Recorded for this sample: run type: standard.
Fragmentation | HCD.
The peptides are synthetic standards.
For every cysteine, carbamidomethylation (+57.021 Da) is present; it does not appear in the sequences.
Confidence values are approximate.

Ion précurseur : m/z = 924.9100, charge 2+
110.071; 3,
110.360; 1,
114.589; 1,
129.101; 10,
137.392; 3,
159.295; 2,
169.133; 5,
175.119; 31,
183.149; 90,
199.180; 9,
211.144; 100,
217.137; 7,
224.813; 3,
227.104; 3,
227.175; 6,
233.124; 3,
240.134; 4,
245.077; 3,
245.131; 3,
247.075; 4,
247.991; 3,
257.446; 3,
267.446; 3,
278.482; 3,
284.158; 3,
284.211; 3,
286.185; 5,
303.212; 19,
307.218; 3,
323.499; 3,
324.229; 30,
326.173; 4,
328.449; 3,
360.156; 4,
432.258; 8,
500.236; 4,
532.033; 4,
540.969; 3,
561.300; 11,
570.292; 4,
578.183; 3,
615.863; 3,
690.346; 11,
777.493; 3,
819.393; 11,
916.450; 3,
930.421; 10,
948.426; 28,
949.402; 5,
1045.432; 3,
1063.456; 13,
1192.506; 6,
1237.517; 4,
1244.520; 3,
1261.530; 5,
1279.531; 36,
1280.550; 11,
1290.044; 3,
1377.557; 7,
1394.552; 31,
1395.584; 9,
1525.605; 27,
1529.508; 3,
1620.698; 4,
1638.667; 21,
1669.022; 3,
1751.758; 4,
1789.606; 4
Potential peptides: {"PLLMDSEDEEEEEKR": "99%"}
Modified residues: none
Molecular formula: C75H121N19O33S
Calculated monoisotopic mass: 1847.8095 Da
Share of listed intensity explained: 78%
Backbone bonds with an ion: 14 of 14
Order not fixed by the main ion series: none
Peak labels:
* 175.119 = y1
* 183.149 = a2
* 199.180 = int(LL-CO)
* 211.144 = b2
* 217.137 = int(LM-CO)
* 227.175 = int(LL)
* 245.077 = int(ED)
* 245.131 = int(LM)
* 247.075 = int(MD)
* 286.185 = y2-NH3
* 303.212 = y2
* 324.229 = b3
* 432.258 = y3
* 561.300 = y4
* 570.292 = b5
* 690.346 = y5
* 819.393 = y6
* 930.421 = y7-H2O
* 948.426 = y7
* 1045.432 = y8-H2O
* 1063.456 = y8
* 1192.506 = y9
* 1261.530 = y10-H2O
* 1279.531 = y10
* 1394.552 = y11
* 1525.605 = y12
* 1620.698 = y13-H2O
* 1638.667 = y13
* 1751.758 = y14